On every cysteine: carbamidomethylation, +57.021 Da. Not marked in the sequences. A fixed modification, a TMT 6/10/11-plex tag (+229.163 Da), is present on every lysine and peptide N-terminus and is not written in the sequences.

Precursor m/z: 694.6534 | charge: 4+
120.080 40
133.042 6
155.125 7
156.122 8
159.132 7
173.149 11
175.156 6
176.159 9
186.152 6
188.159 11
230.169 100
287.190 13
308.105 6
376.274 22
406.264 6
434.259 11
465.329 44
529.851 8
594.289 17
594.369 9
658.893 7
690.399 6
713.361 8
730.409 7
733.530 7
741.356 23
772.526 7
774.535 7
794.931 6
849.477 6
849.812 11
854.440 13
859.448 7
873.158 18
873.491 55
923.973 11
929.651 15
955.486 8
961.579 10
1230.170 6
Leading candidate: GFCFITFKEEEPVKK, probability 99%
Mods: only the fixed ones
Calculated mass: 2774.5852 Da
Precursor error: -0.3 ppm
Intensity explained: 70%
Bond coverage: 12 of 14
Taxon: Mus musculus
Interpreted peaks:
y1 +K	376.274
y2 +K	733.530
y4 +PV	929.651
y4^2	465.329
y5^2 +E	529.851
y6^2 +E	594.369
y7^2 +E	658.893
y10^2 +TFK	961.579
b1 +G	287.190
b2 +F	434.259
b3 +C	594.289
b4 +F	741.356
b5 +I	854.440
b6 +T	955.486
b8^2 +FK	730.409
b9^2 +E	794.931
b10^2 +E	859.448
b11^2 +E	923.973
a2	406.264
a4	713.361
parent-NH3^4	690.399
FC internal	308.105
imm F	120.080
imm C(cam)	133.042
intact tag	230.169

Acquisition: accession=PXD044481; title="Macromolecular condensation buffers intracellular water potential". The sample derives from Mus musculus. Primary mouse lung fibroblasts were adapted for two weeks to different temperatures and medium osmolarities to study proteome and phosphoproteome adaptation to changes in water potential. Ten samples (five conditions in duplicate) were TMT-labelled, pooled and fractionated. Sample conditions: material: primary lung fibroblasts; tmt channels: control, hypoosmotic, hyperosmotic, low temperature, high temperature (duplicates) mixed in one run. Proteolytic enzyme: trypsin. For these measurements the instrument was Q Exactive and fragmentation was done by HCD.